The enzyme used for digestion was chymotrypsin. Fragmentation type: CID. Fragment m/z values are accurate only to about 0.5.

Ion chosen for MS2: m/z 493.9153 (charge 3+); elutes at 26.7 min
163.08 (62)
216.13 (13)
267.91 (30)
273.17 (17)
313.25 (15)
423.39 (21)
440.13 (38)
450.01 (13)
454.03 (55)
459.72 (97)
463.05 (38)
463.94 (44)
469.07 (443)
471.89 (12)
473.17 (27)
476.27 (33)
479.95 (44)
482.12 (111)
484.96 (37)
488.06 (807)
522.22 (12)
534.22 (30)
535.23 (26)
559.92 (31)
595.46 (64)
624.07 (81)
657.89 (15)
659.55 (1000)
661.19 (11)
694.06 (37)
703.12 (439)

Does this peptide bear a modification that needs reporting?
Yes, carbamidomethylation on C10.

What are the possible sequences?
GTKIKDAMIC[Carbamidomethyl]AGASG
Est. probability: 0.99

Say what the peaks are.
b13++ at 659.55, prec-H2O+++ at 488.06, b14+++ at 469.07, b14++ at 703.12, b12++ at 624.07, b11++ at 595.46, y2 at 163.08, b9++ at 479.95, b10++ at 559.92, b8++ at 423.39

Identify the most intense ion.
m/z 659.55 is labelled b13++, which refers to the first 13 residues (GTKIKDAMICAGA), charge 2+.

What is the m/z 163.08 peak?
At m/z 163.08: y2, corresponding to the last 2 residues (SG), charge 1+.

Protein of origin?
Chymotrypsinogen A (P00766, Bos taurus), residues 173 to 187.

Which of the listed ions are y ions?
y2.